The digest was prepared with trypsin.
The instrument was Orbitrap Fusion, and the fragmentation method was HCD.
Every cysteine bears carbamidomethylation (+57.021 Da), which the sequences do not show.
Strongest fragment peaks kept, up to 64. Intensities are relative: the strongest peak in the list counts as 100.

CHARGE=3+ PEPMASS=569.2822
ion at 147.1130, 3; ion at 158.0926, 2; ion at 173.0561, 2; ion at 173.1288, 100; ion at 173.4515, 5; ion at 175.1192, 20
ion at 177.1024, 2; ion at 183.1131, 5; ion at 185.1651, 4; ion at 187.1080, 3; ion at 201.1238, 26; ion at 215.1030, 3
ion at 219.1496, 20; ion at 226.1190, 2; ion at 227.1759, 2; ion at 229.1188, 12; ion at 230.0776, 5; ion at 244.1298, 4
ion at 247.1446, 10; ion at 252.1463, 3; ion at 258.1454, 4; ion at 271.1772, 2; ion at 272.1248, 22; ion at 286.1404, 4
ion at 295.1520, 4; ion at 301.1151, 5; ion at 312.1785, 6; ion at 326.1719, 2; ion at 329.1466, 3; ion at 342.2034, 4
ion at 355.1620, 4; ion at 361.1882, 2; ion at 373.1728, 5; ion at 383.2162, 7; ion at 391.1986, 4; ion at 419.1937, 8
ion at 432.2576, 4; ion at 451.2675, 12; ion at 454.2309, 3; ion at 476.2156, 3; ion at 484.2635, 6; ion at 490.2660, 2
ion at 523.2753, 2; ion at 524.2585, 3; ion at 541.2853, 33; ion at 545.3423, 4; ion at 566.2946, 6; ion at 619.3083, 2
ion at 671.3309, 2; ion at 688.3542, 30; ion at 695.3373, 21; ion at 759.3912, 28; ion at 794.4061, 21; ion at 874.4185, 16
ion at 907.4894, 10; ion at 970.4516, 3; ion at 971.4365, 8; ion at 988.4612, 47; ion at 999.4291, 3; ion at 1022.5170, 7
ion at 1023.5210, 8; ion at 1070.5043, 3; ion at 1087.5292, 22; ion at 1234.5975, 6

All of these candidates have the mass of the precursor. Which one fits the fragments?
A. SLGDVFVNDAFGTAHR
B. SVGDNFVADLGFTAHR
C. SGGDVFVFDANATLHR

Candidate A: SLGDVFVNDAFGTAHR.

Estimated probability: 99%
Ions assigned: y1-NH3 (158.09); internal GD (173.06); a2 (173.13); y1 (175.12); b2-H2O (183.11); internal DV-CO (187.11); b2 (201.12); internal DV (215.10); internal VF-CO (219.15); internal ND (230.08); internal VF (247.14); b3 (258.15); internal GDV (272.12); internal LGD (286.14); y2-NH3 (295.15); internal NDA (301.12); y2 (312.18); internal VND (329.15); b4-H2O (355.16); internal FVN (361.19); b4 (373.17); y3 (383.22); internal GDVF (419.19); b5-H2O (454.23); internal FVND (476.22); y4 (484.26); y5-H2O (523.28); y5-NH3 (524.26); y5 (541.29); b6 (619.31); y6-NH3 (671.33); y6 (688.35); y7 (759.39); y8 (874.42); y9-H2O (970.45); y9-NH3 (971.44); y9 (988.46); y10-NH3 (1070.50); y10 (1087.53); y11 (1234.60)